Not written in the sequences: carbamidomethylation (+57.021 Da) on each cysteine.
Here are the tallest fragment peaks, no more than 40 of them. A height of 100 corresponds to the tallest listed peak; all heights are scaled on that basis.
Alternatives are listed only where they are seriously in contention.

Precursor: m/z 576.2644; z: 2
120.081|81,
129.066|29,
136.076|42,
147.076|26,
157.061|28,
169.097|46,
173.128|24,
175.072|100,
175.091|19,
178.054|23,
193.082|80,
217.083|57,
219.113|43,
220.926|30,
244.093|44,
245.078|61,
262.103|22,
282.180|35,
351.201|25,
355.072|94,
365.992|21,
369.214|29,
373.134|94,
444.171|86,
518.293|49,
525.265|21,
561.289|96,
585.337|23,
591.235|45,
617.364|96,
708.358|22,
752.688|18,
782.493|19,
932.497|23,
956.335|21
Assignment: DEQAFPALSSS (0.99)
Modifications: none | Molecular formula: C49H74N12O20 | Calculated mass: 1150.5142 Da | Mass error: +0.0 ppm | Bond coverage: 5 of 10 | Species: Homo sapiens
Labelled peaks: 120.081 = imm F, 169.097 = int PA, 175.072 = y2-H2O, 193.082 = y2, 217.083 = a2, 219.113 = int AF, 245.078 = b2, 262.103 = y3-H2O, 282.180 = int PAL, 369.214 = int PALS, 373.134 = b3, 444.171 = b4, 561.289 = y6, 591.235 = b5, 708.358 = y7

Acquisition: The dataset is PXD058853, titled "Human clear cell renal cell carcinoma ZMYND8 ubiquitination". Biological source: Homo sapiens. Recorded for this sample: strain: HEK293T; material: cell lysate immunoprecipitate; genotype: overexpression of tagged ZMYND8, ubiquitin and SPOP. Protease: trypsin. Spectra from LTQ Orbitrap Elite. Where isotope peaks gave a fragment's charge, it was converted to its singly charged m/z.